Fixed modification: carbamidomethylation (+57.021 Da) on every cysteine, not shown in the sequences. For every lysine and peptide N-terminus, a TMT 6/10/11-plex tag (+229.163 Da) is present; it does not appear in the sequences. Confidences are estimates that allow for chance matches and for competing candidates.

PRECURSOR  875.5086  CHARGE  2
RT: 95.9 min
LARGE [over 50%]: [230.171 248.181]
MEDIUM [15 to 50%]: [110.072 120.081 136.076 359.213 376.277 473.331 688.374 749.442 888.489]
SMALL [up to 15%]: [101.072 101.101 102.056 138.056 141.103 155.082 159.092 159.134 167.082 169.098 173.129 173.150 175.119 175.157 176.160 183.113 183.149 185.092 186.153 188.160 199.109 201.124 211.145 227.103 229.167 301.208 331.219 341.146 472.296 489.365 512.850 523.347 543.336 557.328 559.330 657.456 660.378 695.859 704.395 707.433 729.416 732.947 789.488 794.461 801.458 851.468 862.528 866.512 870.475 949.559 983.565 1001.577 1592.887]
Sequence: ELSELSLPEFK (prob. 99%)
PTMs: only the fixed ones; Theoretical neutral mass: 1748.9966 Da; Precursor mass error: +3.5 ppm; Bond coverage: 9 of 10; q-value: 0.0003; Protein: Apolipoprotein B (APOB, E1BNR0); Neutral mass: 1749.003 Da
Matched peaks: imm. E 102.056, imm. F 120.081, whole tag 230.171, a1 331.219, b1 359.213, y1 376.277, b2 472.296, y2 523.347, b3 559.330, a4 660.378, b4 688.374, y4 749.442, b5 801.458, y5 862.528, b6-H2O 870.475, b6 888.489, y6 949.559, b7-H2O 983.565, b7 1001.577

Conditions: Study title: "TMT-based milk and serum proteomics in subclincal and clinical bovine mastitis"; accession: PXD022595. This sample is of Bos taurus origin. Digestion of the proteins employed trypsin. Data were collected on Q Exactive.